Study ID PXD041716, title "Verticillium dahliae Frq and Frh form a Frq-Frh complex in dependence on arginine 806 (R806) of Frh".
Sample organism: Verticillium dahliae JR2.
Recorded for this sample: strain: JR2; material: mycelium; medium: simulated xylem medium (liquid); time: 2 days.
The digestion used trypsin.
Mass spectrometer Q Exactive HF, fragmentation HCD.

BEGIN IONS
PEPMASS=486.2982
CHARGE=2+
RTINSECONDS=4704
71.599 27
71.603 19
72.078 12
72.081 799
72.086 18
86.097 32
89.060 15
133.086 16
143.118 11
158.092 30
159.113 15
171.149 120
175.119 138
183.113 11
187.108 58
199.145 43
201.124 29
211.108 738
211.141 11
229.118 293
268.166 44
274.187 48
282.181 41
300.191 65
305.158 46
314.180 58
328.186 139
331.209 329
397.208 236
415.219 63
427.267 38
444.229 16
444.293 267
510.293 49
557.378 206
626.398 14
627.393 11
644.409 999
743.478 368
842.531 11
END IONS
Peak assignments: immonium V 72.081 | immonium L/I 86.097 | y1-NH3 158.092 | internal VS-CO 159.113 | internal VV-CO 171.149 | y1 175.119 | internal VS 187.108 | internal VV 199.145 | a2 201.124 | b2-H2O 211.108 | b2 229.118 | y2 274.187 | a3 300.191 | y3-NH3 314.180 | b3 328.186 | y3 331.209 | b4-H2O 397.208 | b4 415.219 | y4-NH3 427.267 | y4 444.293 | b5-H2O 510.293 | y5 557.378 | y6-H2O 626.398 | y6 644.409 | y7 743.478
Shortlist:
- [Acetyl]-SVVSLLGVR (prob. 0.99)
Theoretical neutral mass: 970.5811 Da | Error: +0.7 ppm | Intensity explained: 94% | Cleavages seen: 7 of 8 | Protein's organism: Verticillium dahliae